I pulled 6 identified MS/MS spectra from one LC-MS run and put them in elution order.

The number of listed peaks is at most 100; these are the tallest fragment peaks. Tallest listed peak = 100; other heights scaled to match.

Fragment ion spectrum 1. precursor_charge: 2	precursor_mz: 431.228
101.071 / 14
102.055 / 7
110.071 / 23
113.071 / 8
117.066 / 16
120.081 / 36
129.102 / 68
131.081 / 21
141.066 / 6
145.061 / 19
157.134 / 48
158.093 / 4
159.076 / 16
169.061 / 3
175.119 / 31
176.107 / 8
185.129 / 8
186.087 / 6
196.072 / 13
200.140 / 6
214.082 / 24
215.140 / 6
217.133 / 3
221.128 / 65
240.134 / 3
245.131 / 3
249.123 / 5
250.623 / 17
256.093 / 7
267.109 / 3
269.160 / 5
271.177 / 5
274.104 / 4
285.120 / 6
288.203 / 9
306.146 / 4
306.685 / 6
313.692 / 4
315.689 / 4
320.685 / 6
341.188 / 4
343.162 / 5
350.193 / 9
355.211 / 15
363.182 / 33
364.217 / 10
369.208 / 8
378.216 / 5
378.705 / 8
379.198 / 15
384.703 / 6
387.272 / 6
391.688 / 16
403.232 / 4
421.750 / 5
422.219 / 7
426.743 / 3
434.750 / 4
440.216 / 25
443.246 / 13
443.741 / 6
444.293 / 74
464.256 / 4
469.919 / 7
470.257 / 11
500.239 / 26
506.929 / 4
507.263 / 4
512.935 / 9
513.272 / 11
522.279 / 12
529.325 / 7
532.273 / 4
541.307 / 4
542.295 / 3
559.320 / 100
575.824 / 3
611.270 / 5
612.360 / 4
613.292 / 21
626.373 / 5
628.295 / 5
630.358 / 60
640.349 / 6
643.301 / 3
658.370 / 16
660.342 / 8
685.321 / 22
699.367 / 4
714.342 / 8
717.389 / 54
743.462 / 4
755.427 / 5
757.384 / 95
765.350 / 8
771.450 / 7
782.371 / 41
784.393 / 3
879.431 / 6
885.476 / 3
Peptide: GSSADGVLR
Confidence: 99%
Alternatives: nothing close
Assigned peaks:
| m/z | ion |
|---|---|
| 175.119 | y1 +R |
| 288.203 | y2 +L |
| 387.272 | y3 +V |
| 444.293 | y4 +G |
| 559.320 | y5 +D |
| 630.358 | y6 +A |
| 717.389 | y7 +S |
| 145.061 | b2 +GS |
| 158.093 | y1-NH3 |
| 271.177 | y2-NH3 |
| 541.307 | y5-H2O |
| 542.295 | y5-NH3 |
| 350.193 | y7-H2O(2+) |
| 214.082 | b3-H2O |
| 285.120 | b4-H2O |
| 117.066 | a2 |
| 422.219 | prec-H2O(2+) |
| 256.093 | int(SAD-H2O) |
| 274.104 | int(SAD) |
| 343.162 | int(ADGV) |
Likely also present: ALEKRPFPPGQHGMR [z=4] - b2 185.129, y3 363.182, y4 500.239, y5 628.295, y6 685.321, y7 782.371, y8 879.431

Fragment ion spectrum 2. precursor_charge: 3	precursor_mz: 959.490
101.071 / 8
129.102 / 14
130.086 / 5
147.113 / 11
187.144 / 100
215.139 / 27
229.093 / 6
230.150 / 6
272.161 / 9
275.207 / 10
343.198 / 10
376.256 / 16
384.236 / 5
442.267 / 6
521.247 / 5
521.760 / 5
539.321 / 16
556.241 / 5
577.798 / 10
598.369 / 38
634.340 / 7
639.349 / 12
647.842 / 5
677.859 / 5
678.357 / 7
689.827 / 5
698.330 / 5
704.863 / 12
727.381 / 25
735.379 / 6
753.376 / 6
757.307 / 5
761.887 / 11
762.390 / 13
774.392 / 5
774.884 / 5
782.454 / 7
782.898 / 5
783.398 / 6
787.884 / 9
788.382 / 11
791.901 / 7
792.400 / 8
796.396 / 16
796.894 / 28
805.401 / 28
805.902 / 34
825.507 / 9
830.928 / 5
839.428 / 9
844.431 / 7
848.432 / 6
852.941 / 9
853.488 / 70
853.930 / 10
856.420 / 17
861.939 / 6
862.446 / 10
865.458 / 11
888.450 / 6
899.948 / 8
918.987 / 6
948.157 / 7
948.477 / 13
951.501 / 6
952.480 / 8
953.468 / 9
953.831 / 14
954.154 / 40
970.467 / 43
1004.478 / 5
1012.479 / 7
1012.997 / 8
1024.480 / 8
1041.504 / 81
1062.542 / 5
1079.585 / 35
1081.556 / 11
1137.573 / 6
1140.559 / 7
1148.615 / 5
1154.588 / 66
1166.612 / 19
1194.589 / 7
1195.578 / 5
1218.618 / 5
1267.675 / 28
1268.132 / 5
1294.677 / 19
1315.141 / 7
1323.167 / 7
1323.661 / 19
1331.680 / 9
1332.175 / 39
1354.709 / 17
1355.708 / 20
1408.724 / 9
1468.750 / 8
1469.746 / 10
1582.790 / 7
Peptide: TIGAVRPSAPESQNNSLLANEGMYTKK
Confidence: 99%
Alternatives: nothing close
Assigned peaks:
| m/z | ion |
|---|---|
| 147.113 | y1 +K |
| 275.207 | y2 +K |
| 376.256 | y3 +T |
| 539.321 | y4 +Y |
| 727.381 | y6 +GM |
| 856.420 | y7 +E |
| 970.467 | y8 +N |
| 1041.504 | y9 +A |
| 1154.588 | y10 +L |
| 577.798 | y10(2+) |
| 1267.675 | y11 +L |
| 634.340 | y11(2+) |
| 1354.709 | y12 +S |
| 677.859 | y12(2+) |
| 1468.750 | y13 +N |
| 1582.790 | y14 +N |
| 791.901 | y14(2+) |
| 215.139 | b2 +TI |
| 272.161 | b3 +G |
| 343.198 | b4 +A |
| 442.267 | b5 +V |
| 598.369 | b6 +R |
| 782.454 | b8 +PS |
| 853.488 | b9 +A |
| 1079.585 | b11 +PE |
| 1166.612 | b12 +S |
| 1294.677 | b13 +Q |
| 647.842 | b13(2+) |
| 1408.724 | b14 +N |
| 704.863 | b14(2+) |
| 761.887 | b15(2+) +N |
| 805.401 | b16(2+) +S |
| 861.939 | b17(2+) +L |
| 129.102 | y1-H2O |
| 130.086 | y1-NH3 |
| 1024.480 | y9-NH3 |
| 782.898 | y14-H2O(2+) |
| 1148.615 | b12-H2O |
| 753.376 | b15-NH3(2+) |
| 796.396 | b16-H2O(2+) |
| 796.894 | b16-NH3(2+) |
| 852.941 | b17-H2O(2+) |
| 187.144 | a2 |
| 229.093 | int(NN) |
| 230.150 | int(TK) |
| 384.236 | int(GAVR) |
| 101.071 | immonium Q |
| 678.357 | y12(2+) isotope |
| 762.390 | b15(2+) isotope |
| 783.398 | y14-H2O(2+) isotope |
| 792.400 | y14(2+) isotope |
| 805.902 | b16(2+) isotope |
| 862.446 | b17(2+) isotope |
| 1355.708 | y12 isotope |
| 1469.746 | y13 isotope |

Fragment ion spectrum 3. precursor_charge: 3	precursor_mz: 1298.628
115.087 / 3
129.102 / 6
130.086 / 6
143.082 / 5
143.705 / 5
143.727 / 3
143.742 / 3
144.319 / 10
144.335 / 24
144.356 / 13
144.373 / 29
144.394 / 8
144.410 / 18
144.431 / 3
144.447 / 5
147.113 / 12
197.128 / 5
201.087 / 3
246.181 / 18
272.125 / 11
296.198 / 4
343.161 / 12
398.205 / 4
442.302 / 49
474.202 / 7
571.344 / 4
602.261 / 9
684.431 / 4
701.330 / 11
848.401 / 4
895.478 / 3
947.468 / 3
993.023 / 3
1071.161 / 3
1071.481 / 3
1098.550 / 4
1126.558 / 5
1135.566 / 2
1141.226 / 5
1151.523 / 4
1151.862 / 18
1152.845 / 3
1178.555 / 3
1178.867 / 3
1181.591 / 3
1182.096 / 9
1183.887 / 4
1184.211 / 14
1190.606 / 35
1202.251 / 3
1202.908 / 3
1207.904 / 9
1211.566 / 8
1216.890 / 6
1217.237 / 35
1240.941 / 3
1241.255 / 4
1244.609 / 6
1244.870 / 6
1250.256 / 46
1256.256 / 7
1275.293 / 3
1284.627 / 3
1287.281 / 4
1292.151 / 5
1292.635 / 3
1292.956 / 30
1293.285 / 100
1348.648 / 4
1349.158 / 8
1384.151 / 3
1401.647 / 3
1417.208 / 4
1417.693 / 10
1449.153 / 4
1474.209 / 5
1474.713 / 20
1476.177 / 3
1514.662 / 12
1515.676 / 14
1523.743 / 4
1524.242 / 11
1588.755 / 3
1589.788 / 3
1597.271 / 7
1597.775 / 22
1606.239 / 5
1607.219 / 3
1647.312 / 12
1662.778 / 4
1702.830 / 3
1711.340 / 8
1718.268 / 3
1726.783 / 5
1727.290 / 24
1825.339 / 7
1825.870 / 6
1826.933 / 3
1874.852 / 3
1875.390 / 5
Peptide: AAEAMQVFVNHNSDQGPNGHGYRREESVEIEPVVK
Confidence: 99%
Alternatives: nothing close
Assigned peaks:
| m/z | ion |
|---|---|
| 147.113 | y1 +K |
| 246.181 | y2 +V |
| 442.302 | y4 +PV |
| 571.344 | y5 +E |
| 684.431 | y6 +I |
| 895.478 | y15(2+) |
| 1190.606 | y21(2+) |
| 1348.648 | y24(2+) +NSD |
| 1474.209 | y26(2+) +NH |
| 1523.743 | y27(2+) +V |
| 1597.271 | y28(2+) +F |
| 143.082 | b2 +AA |
| 272.125 | b3 +E |
| 343.161 | b4 +A |
| 474.202 | b5 +M |
| 602.261 | b6 +Q |
| 701.330 | b7 +V |
| 848.401 | b8 +F |
| 947.468 | b9 +V |
| 1514.662 | b14 |
| 1726.783 | b31(2+) |
| 129.102 | y1-H2O |
| 130.086 | y1-NH3 |
| 1181.591 | y21-H2O(2+) |
| 1182.096 | y21-NH3(2+) |
| 1588.755 | y28-NH3(2+) |
| 1718.268 | b31-NH3(2+) |
| 115.087 | a2 |
| 1292.635 | prec-H2O(3+) |
| 1292.956 | prec-NH3(3+) |
| 296.198 | int(PVV) |
| 1293.285 | prec-NH3(3+) isotope |
| 1349.158 | y24(2+) isotope |
| 1515.676 | b14 isotope |
| 1524.242 | y27(2+) isotope |
| 1597.775 | y28(2+) isotope |

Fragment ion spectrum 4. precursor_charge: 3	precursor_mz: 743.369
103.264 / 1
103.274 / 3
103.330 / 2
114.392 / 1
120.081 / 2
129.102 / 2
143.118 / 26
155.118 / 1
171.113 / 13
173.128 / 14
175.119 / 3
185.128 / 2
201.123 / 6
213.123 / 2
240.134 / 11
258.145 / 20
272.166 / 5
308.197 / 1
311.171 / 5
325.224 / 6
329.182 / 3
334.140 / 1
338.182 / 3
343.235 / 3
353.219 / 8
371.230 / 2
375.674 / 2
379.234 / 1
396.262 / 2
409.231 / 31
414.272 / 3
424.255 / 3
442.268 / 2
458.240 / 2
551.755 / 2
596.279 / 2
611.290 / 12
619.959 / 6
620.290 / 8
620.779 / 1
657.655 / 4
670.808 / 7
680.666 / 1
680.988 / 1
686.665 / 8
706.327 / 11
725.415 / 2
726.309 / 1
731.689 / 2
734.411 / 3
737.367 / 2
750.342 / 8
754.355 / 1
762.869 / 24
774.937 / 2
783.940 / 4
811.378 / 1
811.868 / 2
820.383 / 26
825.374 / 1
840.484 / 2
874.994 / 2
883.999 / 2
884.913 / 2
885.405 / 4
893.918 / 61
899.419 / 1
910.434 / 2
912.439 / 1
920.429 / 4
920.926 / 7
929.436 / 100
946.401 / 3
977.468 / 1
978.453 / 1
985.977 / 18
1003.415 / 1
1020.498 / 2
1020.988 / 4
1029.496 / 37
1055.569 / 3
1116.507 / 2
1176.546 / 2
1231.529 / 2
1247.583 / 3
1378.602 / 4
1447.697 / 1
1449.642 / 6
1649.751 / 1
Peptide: GLSIAFDLATHRGYDSDHPR
Confidence: 99%
Alternatives: nothing close
Assigned peaks:
| m/z | ion |
|---|---|
| 175.119 | y1 +R |
| 409.231 | y3 +HP |
| 611.290 | y5 +SD |
| 946.401 | y8 +GYD |
| 551.755 | y9(2+) +R |
| 620.290 | y10(2+) +H |
| 670.808 | y11(2+) +T |
| 706.327 | y12(2+) +A |
| 762.869 | y13(2+) +L |
| 820.383 | y14(2+) +D |
| 893.918 | y15(2+) +F |
| 929.436 | y16(2+) +A |
| 985.977 | y17(2+) +I |
| 657.655 | y17(3+) |
| 1029.496 | y18(2+) +S |
| 686.665 | y18(3+) |
| 171.113 | b2 +GL |
| 258.145 | b3 +S |
| 371.230 | b4 +I |
| 442.268 | b5 +A |
| 910.434 | b17(2+) |
| 754.355 | y13-NH3(2+) |
| 811.378 | y14-H2O(2+) |
| 811.868 | y14-NH3(2+) |
| 884.913 | y15-H2O(2+) |
| 885.405 | y15-NH3(2+) |
| 920.429 | y16-H2O(2+) |
| 920.926 | y16-NH3(2+) |
| 977.468 | y17-NH3(2+) |
| 1020.498 | y18-H2O(2+) |
| 1020.988 | y18-NH3(2+) |
| 240.134 | b3-H2O |
| 353.219 | b4-H2O |
| 424.255 | b5-H2O |
| 143.118 | a2 |
| 343.235 | a4 |
| 414.272 | a5 |
| 737.367 | prec-H2O(3+) |
| 173.128 | int(LS-CO) |
| 185.128 | int(IA) |
| 201.123 | int(LS) |
| 334.140 | int(AFD) |
| 120.081 | immonium F |

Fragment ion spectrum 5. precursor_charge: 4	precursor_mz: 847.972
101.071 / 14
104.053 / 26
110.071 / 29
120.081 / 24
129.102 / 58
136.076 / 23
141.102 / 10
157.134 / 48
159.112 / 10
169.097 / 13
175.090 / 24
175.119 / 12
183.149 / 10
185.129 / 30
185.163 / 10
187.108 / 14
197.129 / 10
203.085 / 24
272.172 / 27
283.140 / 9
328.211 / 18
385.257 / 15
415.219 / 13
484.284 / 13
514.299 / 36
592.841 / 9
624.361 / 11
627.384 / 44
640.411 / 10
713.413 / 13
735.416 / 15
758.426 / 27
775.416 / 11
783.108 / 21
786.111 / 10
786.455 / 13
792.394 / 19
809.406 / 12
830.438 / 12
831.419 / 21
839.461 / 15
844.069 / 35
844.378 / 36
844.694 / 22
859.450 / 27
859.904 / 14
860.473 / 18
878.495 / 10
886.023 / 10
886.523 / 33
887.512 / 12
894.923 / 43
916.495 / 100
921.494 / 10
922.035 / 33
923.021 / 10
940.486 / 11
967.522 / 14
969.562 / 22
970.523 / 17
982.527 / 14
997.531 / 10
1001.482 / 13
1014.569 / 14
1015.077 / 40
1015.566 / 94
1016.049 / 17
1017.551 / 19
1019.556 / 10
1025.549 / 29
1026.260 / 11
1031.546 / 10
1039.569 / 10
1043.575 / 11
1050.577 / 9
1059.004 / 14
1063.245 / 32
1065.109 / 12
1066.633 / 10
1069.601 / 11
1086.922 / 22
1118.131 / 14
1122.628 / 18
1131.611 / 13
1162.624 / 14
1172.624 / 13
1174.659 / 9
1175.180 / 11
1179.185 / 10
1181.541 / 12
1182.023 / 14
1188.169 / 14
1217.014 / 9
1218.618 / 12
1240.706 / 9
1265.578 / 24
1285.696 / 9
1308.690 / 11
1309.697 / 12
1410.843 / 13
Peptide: AIIDKVAQQVFEEKGVKVDYLVGTMIEIPR
Confidence: 90%
Alternatives: nothing close
Assigned peaks:
| m/z | ion |
|---|---|
| 175.119 | y1 +R |
| 272.172 | y2 +P |
| 385.257 | y3 +I |
| 514.299 | y4 +E |
| 627.384 | y5 +I |
| 758.426 | y6 +M |
| 916.495 | y8 +GT |
| 1015.566 | y9 +V |
| 185.129 | b2 +AI |
| 640.411 | b6 |
| 484.284 | b9(2+) +AQQ |
| 1066.633 | b10 +V |
| 878.495 | b16(2+) |
| 921.494 | b25(3+) |
| 157.134 | a2 |
| 101.071 | immonium Q |
| 104.053 | immonium M |
| 120.081 | immonium F |
| 136.076 | immonium Y |

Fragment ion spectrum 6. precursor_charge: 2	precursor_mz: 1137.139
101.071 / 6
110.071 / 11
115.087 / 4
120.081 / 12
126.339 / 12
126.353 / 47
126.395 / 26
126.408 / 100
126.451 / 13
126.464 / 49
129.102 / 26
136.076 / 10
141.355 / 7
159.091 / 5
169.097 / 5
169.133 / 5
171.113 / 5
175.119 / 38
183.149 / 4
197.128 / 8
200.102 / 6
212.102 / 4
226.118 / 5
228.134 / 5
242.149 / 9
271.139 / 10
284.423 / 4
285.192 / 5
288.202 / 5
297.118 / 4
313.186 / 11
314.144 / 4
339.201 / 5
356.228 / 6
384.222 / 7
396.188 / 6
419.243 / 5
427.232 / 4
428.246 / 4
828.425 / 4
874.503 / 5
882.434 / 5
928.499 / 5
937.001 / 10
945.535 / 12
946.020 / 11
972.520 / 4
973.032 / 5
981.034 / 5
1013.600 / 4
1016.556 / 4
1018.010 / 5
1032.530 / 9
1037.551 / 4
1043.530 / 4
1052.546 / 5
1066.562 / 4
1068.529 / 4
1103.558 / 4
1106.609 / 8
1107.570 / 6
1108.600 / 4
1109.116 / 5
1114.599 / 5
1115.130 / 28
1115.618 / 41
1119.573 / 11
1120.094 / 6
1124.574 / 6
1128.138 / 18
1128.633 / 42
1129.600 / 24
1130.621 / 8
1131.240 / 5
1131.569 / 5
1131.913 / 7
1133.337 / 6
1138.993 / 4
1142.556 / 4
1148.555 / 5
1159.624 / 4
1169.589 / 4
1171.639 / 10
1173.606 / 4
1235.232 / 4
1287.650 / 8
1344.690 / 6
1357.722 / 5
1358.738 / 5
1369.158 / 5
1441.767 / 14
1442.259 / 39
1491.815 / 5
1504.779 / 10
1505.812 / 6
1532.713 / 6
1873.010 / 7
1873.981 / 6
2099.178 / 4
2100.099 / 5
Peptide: LGAAAPTGLFWGTRTLLQMLR
Confidence: 90%
Alternatives: nothing close
Assigned peaks:
| m/z | ion |
|---|---|
| 175.119 | y1 +R |
| 288.202 | y2 +L |
| 419.243 | y3 +M |
| 874.503 | y7 |
| 945.535 | y16(2+) |
| 981.034 | y17(2+) +A |
| 1016.556 | y18(2+) +A |
| 171.113 | b2 +LG |
| 242.149 | b3 +A |
| 313.186 | b4 +A |
| 384.222 | b5 +A |
| 1013.600 | y8-NH3 |
| 1357.722 | y11-NH3 |
| 1873.010 | y16-NH3 |
| 937.001 | y16-NH3(2+) |
| 972.520 | y17-NH3(2+) |
| 1124.574 | b12-H2O |
| 285.192 | a4 |
| 356.228 | a5 |
| 1128.138 | prec-H2O(2+) |
| 1128.633 | prec-NH3(2+) |
| 200.102 | int(GAA) |
| 271.139 | int(GAAA) |
| 101.071 | immonium Q |
| 120.081 | immonium F |
| 159.091 | immonium W |

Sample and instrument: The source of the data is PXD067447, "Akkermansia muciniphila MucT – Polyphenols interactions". The material is from Akkermansia muciniphila ATCC BAA-835. Enzyme used for proteolysis: trypsin. Instrument used: Orbitrap Exploris 480. Fragmentation used: HCD.